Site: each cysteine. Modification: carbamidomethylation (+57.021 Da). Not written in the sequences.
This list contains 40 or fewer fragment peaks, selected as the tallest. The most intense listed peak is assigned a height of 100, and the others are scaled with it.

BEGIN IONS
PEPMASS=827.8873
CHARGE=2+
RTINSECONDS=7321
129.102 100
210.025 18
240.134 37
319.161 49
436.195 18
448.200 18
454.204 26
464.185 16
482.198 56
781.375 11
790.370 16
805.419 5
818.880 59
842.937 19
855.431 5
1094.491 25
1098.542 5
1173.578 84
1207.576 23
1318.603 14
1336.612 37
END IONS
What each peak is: 319.161 [y3]; 448.200 [y4]; 454.204 [a4]; 464.185 [b4-H2O]; 482.198 [b4]; 781.375 [b13-H2O(2+)]; 790.370 [b13(2+)]; 805.419 [b7]; 818.880 [parent-H2O(2+)]; 1094.491 [b9]; 1173.578 [y10]; 1207.576 [b10]; 1318.603 [b11-H2O]; 1336.612 [b11]
Putative IDs: {"ESQHPLLCEIEKDG": "90%"}
Modifications: only the fixed ones
Formula: C69H111N19O26S
Calculated monoisotopic mass: 1653.7668 Da
Error: -4.1 ppm
Share of listed intensity explained: 69%
Bonds covered: 6 of 13
From protein: ATP-dependent Clp protease adapter protein ClpS (clpS, Q88FS4)
Taxon: Pseudomonas putida
Precursor neutral mass: 1653.760 Da
Order taken from the database: E1-H4, P5-L7, C8-E9, K12-D13

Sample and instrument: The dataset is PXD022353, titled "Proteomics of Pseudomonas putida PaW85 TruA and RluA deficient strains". Sample origin: Pseudomonas putida KT2440. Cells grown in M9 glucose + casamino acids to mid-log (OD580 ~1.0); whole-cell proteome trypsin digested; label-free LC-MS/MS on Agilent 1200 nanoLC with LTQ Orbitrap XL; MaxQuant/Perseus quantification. Conditions of this sample: strain: PaW85 (KT2440 isogenic); material: whole cells; genotype: wild type; medium: M9 glucose + casamino acids; time: mid-log phase. Digest: trypsin. Spectra from LTQ Orbitrap XL.